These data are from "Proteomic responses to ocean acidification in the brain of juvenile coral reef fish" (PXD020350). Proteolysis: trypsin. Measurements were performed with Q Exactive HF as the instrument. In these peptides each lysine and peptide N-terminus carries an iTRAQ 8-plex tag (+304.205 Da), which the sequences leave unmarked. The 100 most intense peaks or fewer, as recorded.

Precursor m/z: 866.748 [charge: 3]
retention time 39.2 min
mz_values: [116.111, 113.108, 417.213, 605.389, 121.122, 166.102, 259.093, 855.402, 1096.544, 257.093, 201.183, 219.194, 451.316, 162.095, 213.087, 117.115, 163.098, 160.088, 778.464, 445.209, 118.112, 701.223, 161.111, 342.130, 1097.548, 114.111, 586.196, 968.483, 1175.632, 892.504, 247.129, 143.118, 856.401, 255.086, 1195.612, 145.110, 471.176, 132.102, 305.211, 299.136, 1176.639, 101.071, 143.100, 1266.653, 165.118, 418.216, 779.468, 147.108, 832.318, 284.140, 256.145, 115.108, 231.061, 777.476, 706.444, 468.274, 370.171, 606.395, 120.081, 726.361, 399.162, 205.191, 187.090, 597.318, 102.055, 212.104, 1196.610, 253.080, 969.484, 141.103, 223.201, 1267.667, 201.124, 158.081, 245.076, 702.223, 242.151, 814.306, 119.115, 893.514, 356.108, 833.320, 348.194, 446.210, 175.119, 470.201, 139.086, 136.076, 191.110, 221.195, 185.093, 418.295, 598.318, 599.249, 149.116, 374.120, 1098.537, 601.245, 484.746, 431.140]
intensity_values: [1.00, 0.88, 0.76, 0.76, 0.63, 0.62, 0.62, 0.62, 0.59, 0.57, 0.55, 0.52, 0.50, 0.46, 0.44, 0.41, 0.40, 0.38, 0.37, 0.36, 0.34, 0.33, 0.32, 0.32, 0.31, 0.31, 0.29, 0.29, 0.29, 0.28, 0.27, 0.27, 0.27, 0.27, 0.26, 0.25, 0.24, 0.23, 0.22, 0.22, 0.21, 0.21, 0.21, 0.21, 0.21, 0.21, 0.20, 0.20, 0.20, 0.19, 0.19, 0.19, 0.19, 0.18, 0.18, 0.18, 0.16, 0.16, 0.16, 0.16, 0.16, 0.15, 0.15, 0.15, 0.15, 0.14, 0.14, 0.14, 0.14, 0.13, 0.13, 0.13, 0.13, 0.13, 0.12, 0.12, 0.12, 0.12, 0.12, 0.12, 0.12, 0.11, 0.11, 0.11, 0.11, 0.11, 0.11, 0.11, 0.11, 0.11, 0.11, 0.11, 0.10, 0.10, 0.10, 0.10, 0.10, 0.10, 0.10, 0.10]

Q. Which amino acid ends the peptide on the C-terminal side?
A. L/I = leucine or isoleucine.

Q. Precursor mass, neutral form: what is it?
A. The m/z less the proton mass (1.00728), all multiplied by 3, is 2597.222 Da.

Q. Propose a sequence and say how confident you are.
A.
  YEEELQVASQTALPDEEDDL, 99%

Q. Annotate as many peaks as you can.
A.
  101.071 immonium Q
  102.055 immonium E
  113.108 tag reporter
  114.111 tag reporter
  115.108 tag reporter
  116.111 tag reporter
  117.115 tag reporter
  118.112 tag reporter
  119.115 tag reporter
  121.122 tag reporter
  132.102 y1
  136.076 immonium Y
  247.129 y2
  305.211 tag ion
  468.274 b1
  597.318 b2
  598.318 b2+i
  726.361 b3
  814.306 y7-H2O
  832.318 y7
  833.320 y7+i
  855.402 b4
  856.401 b4+i
  968.483 b5
  969.484 b5+i
  1096.544 b6
  1097.548 b6+i
  1195.612 b7
  1196.610 b7+i
  1266.653 b8
  1267.667 b8+i

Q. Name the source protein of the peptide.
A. GTP-binding nuclear protein Ran (A0A3Q1G6W3), residues 196 to 215; it is shared, with other genes numbering 1.

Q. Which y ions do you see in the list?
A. y1, y2 and y7.

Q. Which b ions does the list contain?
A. b1, b2, b3, b4, b5, b6, b7 and b8.

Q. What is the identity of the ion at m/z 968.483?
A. m/z 968.483, ion b5, the first 5 residues (YEEEL), charge 1+.